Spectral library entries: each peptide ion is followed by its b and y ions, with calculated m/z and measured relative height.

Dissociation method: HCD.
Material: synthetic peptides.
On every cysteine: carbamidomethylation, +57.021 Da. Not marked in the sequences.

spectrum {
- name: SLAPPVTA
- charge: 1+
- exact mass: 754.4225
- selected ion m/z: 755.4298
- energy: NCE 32
191.103 2.00 [y2]
201.123 4.00 [b2]
272.160 3.00 [b3]
369.213 2.00 [b4]
387.224 11.00 [y4]
466.266 6.00 [b5]
484.277 100.00 [y5]
555.314 2.00 [y6]
565.334 2.00 [b6]
666.382 2.00 [b7]
}

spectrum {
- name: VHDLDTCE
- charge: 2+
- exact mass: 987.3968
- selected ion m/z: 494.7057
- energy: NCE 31
148.060 100.00 [y1]
237.135 32.01 [b2]
290.640 3.00 [b5++]
308.091 45.00 [y2]
341.164 27.00 [b6++]
352.162 28.00 [b3]
409.139 3.00 [y3]
421.179 4.00 [b7++]
465.246 21.00 [b4]
580.273 54.00 [b5]
681.320 46.00 [b6]
841.351 14.00 [b7]
}

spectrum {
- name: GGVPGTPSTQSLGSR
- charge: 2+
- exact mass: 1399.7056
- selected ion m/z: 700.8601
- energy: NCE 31
175.119 5.00 [y1]
214.119 3.00 [b3]
311.171 1.00 [b4]
319.172 5.00 [y3]
368.193 1.00 [b5]
432.257 2.00 [y4]
466.743 27.00 [y9++]
469.241 7.00 [b6]
517.267 11.00 [y10++]
519.289 7.00 [y5]
594.304 81.98 [y12++]
643.839 1.00 [y13++]
647.347 5.00 [y6]
748.395 8.00 [y7]
835.427 10.00 [y8]
932.480 100.00 [y9]
1033.527 7.00 [y10]
1090.549 17.00 [y11]
1187.601 26.00 [y12]
}

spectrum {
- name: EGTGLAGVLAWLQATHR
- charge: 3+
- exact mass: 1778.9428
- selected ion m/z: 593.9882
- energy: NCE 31
175.119 16.00 [y1]
187.071 11.00 [b2]
288.119 3.00 [b3]
306.664 4.00 [y5++]
312.178 16.00 [y2]
363.206 7.00 [y6++]
413.226 29.00 [y3]
456.246 16.00 [y7++]
484.263 45.00 [y4]
491.764 26.00 [y8++]
548.307 37.01 [y9++]
597.841 10.00 [y10++]
612.321 87.99 [y5]
626.352 71.00 [y11++]
661.870 100.00 [y12++]
718.412 15.00 [y13++]
725.405 85.01 [y6]
746.923 16.00 [y14++]
797.447 5.00 [y15++]
798.436 2.00 [b9]
825.957 1.00 [y16++]
869.473 2.00 [b10]
911.485 85.99 [y7]
982.522 70.02 [y8]
1095.606 27.00 [y9]
}

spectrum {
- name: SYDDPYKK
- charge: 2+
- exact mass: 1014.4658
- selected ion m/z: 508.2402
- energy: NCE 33
147.113 28.00 [y1]
251.103 28.00 [b2]
268.166 2.00 [y4++]
275.208 28.00 [y2]
366.130 8.00 [b3]
383.193 3.00 [y6++]
438.271 5.00 [y3]
464.724 13.00 [y7++]
481.157 5.00 [b4]
535.324 100.00 [y4]
650.351 22.00 [y5]
765.378 85.99 [y6]
928.441 8.00 [y7]
}

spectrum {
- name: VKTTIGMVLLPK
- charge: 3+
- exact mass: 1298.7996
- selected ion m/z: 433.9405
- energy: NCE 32
147.113 9.00 [y1]
228.171 4.00 [b2]
235.670 5.00 [y4++]
244.166 100.00 [y2]
357.250 22.00 [y3]
430.266 5.00 [b4]
470.334 26.00 [y4]
486.302 2.00 [y9++]
543.350 2.00 [b5]
569.402 22.00 [y5]
600.372 7.00 [b6]
700.443 5.00 [y6]
731.412 9.00 [b7]
757.464 10.00 [y7]
830.480 2.00 [b8]
}

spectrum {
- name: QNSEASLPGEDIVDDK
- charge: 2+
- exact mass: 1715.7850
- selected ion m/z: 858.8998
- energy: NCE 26
147.113 2.00 [y1]
243.109 6.00 [b2]
262.140 4.00 [y2]
377.167 6.00 [y3]
459.183 2.00 [b4]
476.235 5.00 [y4]
530.221 2.00 [b5]
589.319 2.00 [y5]
617.253 1.00 [b6]
694.333 4.00 [y13++]
704.346 2.00 [y6]
730.337 7.00 [b7]
890.410 2.00 [y8]
987.463 100.00 [y9]
1100.547 11.00 [y10]
1187.579 14.00 [y11]
1258.616 11.00 [y12]
1387.659 2.00 [y13]
1474.691 6.00 [y14]
}

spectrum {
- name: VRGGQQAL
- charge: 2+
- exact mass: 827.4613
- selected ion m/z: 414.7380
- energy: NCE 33
132.102 50.00 [y1]
203.139 23.00 [y2]
249.643 40.99 [b5++]
256.177 15.00 [b2]
313.198 11.00 [b3]
313.672 7.00 [b6++]
349.191 5.00 [b7++]
370.220 42.99 [b4]
498.278 93.02 [b5]
626.337 100.00 [b6]
697.374 31.01 [b7]
}

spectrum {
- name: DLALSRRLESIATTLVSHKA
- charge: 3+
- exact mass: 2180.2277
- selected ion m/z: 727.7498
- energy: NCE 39
218.150 89.99 [y2]
229.118 30.00 [b2]
300.155 18.99 [b3]
355.209 22.00 [y3]
406.741 5.00 [b7++]
413.239 6.00 [b4]
442.241 16.00 [y4]
463.283 3.00 [b8++]
527.804 25.00 [b9++]
541.309 6.00 [y5]
571.320 9.00 [b10++]
627.862 6.00 [b11++]
656.373 4.00 [b6]
663.380 13.00 [b12++]
713.904 16.00 [b13++]
764.428 81.01 [b14++]
812.474 13.00 [b7]
820.970 100.00 [b15++]
870.504 68.02 [b16++]
914.020 81.98 [b17++]
925.558 4.00 [b8]
982.550 24.00 [b18++]
}